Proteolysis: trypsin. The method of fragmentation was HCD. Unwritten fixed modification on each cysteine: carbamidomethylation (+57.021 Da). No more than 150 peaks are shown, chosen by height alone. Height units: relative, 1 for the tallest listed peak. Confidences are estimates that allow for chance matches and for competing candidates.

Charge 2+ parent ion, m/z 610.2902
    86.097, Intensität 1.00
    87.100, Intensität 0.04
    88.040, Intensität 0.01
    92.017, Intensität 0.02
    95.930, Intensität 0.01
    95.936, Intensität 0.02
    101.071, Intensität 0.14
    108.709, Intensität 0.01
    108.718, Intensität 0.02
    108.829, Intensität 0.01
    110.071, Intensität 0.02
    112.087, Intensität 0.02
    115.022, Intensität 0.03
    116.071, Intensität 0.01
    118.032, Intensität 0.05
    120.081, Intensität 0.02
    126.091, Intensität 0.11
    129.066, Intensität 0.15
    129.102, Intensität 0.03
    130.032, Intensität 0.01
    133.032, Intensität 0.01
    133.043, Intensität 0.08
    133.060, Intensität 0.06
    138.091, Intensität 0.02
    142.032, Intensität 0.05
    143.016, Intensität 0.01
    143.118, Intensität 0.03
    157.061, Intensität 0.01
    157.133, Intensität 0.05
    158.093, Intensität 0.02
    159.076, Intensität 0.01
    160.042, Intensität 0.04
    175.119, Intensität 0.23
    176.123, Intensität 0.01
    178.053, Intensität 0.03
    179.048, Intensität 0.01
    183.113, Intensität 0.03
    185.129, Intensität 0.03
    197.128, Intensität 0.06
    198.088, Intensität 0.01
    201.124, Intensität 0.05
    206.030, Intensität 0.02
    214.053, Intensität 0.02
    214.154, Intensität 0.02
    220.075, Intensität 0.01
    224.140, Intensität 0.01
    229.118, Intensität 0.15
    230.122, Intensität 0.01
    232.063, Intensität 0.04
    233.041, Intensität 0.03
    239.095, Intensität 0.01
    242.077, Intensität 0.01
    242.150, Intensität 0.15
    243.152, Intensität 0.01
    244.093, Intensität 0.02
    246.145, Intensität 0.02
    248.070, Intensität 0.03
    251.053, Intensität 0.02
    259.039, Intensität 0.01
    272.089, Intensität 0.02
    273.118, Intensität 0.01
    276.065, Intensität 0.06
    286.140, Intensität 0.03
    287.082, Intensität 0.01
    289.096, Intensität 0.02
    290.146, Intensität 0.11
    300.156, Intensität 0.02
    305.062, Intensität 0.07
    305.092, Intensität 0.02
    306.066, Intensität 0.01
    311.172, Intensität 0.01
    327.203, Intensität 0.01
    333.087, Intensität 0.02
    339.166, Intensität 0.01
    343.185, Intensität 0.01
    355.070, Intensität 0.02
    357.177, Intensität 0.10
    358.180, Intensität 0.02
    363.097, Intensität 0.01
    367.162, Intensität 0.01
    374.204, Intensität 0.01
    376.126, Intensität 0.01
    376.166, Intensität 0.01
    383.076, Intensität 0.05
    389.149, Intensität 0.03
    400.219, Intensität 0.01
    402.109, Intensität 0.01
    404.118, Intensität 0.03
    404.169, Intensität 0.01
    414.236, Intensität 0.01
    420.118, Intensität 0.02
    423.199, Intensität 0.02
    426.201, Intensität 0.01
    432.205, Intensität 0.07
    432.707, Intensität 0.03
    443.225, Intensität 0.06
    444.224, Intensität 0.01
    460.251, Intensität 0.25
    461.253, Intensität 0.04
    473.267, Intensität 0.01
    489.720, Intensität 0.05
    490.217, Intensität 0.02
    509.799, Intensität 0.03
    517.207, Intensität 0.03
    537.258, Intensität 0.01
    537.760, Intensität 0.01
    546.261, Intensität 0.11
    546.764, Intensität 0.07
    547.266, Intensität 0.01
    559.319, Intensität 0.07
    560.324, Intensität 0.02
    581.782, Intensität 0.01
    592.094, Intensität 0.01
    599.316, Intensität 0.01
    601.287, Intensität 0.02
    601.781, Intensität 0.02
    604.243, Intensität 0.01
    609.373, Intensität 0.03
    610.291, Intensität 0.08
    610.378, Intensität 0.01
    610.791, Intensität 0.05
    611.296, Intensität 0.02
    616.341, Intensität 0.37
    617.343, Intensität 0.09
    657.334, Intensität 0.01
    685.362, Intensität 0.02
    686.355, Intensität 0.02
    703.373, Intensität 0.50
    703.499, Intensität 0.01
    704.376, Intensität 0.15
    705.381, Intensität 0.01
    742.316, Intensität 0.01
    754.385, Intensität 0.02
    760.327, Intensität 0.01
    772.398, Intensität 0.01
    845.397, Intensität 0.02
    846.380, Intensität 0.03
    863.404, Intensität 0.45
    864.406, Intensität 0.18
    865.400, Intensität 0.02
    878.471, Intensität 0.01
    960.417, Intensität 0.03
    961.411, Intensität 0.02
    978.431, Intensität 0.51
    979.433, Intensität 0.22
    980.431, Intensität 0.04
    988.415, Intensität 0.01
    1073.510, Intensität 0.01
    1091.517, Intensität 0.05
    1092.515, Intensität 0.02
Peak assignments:
| m/z | ion |
|---|---|
| 175.119 | y1+ +R |
| 290.146 | y2+ +D |
| 460.251 | y3+ +K[+42.0106] |
| 559.319 | y4+ +V |
| 616.341 | y5+ +G |
| 703.373 | y6+ +S |
| 863.404 | y7+ +C |
| 432.205 | y7++ |
| 978.431 | y8+ +D |
| 489.720 | y8++ |
| 1091.517 | y9+ +L |
| 546.261 | y9++ |
| 581.782 | y10++ +A |
| 129.066 | b2+ +GA |
| 242.150 | b3+ +L |
| 357.177 | b4+ +D |
| 517.207 | b5+ +C |
| 604.243 | b6+ +S |
| 760.327 | b8+ +GV |
| 158.093 | y1-NH3+ |
| 273.118 | y2-NH3+ |
| 443.225 | y3-NH3+ |
| 599.316 | y5-NH3+ |
| 685.362 | y6-H2O+ |
| 343.185 | y6-H2O++ |
| 845.397 | y7-H2O+ |
| 846.380 | y7-NH3+ |
| 423.199 | y7-H2O++ |
| 960.417 | y8-H2O+ |
| 1073.510 | y9-H2O+ |
| 537.258 | y9-H2O++ |
| 224.140 | b3-H2O+ |
| 339.166 | b4-H2O+ |
| 742.316 | b8-H2O+ |
| 101.071 | a2+ |
| 214.154 | a3+ |
| 601.287 | precursor-H2O++ |
| 601.781 | precursor-NH3++ |
| 610.291 | precursor++ |
| 157.133 | int AL-CO |
| 185.129 | int AL |
| 201.124 | int LD-CO |
| 220.075 | int CS-CO |
| 229.118 | int LD |
| 248.070 | int CS |
| 276.065 | int DC |
| 286.140 | int K[+42.0106]D |
| 287.082 | int CSG-H2O |
| 300.156 | int ALD |
| 305.092 | int CSG |
| 327.203 | int GVK[+42.0106] |
| 363.097 | int DCS |
| 389.149 | int LDC |
| 414.236 | int SGVK[+42.0106] |
| 420.118 | int DCSG |
| 86.097 | imm(L/I) |
| 88.040 | imm(D) |
| 112.087 | imm(R-NH3) |
| 126.091 | imm(K(ac)-NH3) |
| 133.043 | imm(C(cam)) |
| 143.118 | imm(K(ac)) |
| 87.100 | imm(L/I) isotope |
| 176.123 | y1+ isotope |
| 230.122 | int LD isotope |
| 243.152 | b3+ isotope |
| 358.180 | b4+ isotope |
| 432.707 | y7++ isotope |
| 444.224 | y3-NH3+ isotope |
| 461.253 | y3+ isotope |
| 490.217 | y8++ isotope |
| 537.760 | y9-H2O++ isotope |
| 546.764 | y9++ isotope |
| 547.266 | y9++ 2nd isotope |
| 560.324 | y4+ isotope |
| 610.791 | precursor++ isotope |
| 611.296 | precursor++ 2nd isotope |
| 617.343 | y5+ isotope |
| 704.376 | y6+ isotope |
| 705.381 | y6+ 2nd isotope |
| 864.406 | y7+ isotope |
| 979.433 | y8+ isotope |
| 980.431 | y8+ 2nd isotope |
| 1092.515 | y9+ isotope |
What it could be:
1) GALDCSGVK[+42.0106]DR (prob. 90%)
Modified residues: acetylation on K9; Calculated mass: 1218.5663 Da; Mass error: -0.4 ppm; Matched intensity: 83%; Precursor neutral mass: 1218.566 Da; Order not fixed by the main ion series: none